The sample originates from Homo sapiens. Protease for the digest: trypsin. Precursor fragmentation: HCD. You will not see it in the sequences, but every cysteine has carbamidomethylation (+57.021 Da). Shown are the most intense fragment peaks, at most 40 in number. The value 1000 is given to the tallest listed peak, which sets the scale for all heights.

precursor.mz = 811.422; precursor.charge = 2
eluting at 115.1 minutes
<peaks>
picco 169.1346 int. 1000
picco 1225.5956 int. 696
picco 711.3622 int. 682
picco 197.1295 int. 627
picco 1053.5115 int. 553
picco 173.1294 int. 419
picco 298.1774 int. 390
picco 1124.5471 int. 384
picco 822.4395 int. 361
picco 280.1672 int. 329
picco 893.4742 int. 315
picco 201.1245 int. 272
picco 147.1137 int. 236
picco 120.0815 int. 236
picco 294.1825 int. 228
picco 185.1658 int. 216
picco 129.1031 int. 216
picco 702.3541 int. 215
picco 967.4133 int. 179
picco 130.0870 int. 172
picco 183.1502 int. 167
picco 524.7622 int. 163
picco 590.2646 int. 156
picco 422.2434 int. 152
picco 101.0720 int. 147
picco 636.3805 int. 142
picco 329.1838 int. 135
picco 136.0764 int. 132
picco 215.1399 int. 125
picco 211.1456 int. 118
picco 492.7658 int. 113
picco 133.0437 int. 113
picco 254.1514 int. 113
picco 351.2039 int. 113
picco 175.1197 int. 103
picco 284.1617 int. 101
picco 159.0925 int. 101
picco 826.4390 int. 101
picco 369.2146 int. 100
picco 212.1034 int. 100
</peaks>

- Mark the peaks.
    147.1137 y1
  294.1825 y2
  422.2434 y3
  636.3805 y5
  822.4395 y7
  893.4742 y8
  1053.5115 y9
  1124.5471 y10
  1225.5956 y11
  711.3622 y13++
  201.1245 b2
  298.1774 b3
  129.1031 y1-H2O
  130.0870 y1-NH3
  702.3541 y13-H2O++
  280.1672 b3-H2O
  173.1294 a2
  169.1346 PV-CO internal
  197.1295 PV internal
  215.1399 TL internal
  284.1617 SPV internal
  369.2146 PVTA internal
  101.0720 Q immonium
  120.0815 F immonium
  133.0437 C(cam) immonium

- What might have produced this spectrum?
  LSPVTACAGQ(deam)TLQFK
How sure: confident, 98%
Lower-ranked matches: none

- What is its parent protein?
  NHL repeat-containing protein 2 (NHLRC2, Q8NBF2), residues 603 to 617.

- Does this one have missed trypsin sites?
  No missed sites.

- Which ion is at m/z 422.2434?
  m/z 422.2434 is y3: the last 3 residues (QFK), charge 1+.